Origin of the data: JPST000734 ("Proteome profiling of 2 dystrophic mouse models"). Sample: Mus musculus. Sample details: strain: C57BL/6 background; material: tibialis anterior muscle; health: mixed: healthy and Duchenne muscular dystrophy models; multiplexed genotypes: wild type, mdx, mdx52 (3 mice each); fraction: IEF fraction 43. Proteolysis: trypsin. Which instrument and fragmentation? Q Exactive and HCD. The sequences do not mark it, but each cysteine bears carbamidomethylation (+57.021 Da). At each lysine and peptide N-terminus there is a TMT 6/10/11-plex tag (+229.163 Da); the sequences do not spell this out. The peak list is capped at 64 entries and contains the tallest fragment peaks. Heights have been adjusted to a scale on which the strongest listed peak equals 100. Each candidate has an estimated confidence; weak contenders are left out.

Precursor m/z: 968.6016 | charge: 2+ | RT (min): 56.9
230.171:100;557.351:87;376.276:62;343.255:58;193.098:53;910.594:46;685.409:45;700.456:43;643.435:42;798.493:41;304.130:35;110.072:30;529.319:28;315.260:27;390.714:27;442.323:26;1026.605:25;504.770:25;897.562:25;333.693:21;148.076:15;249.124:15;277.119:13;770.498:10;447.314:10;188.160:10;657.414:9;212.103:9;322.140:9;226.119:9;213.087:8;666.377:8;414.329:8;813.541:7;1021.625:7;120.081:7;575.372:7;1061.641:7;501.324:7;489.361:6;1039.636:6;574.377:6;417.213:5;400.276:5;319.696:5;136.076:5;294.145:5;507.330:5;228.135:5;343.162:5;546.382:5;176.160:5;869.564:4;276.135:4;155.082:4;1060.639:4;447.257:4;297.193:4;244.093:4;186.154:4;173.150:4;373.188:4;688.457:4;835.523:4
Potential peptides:
- LVDQLVEPLGPGIK (prob. 99%)
Molecular formula: C84[13C]8H156N18[15N]2O24 | Calculated mass: 1935.1810 Da | Cleavages seen: 13 of 13 | Source protein: Trifunctional enzyme subunit alpha, mitochondrial (Hadha, Q8BMS1) | Organism: Mus musculus
Peaks accounted for: 230.17 cleaved tag, 557.35 b3, 376.28 y1, 343.26 b1, 910.59 y7, 685.41 b4, 700.46 y5, 643.44 y4, 798.49 b5, 315.26 a1, 442.32 b2, 1026.61 b7, 897.56 b6, 770.50 a5, 657.41 a4, 212.10 internal-GPG, 414.33 a2, 813.54 y6, 1021.63 y8-H2O, 489.36 y2, 1039.64 y8, 343.16 internal-VDQ, 546.38 y3, 869.56 a6, 155.08 internal-GP, 244.09 internal-DQ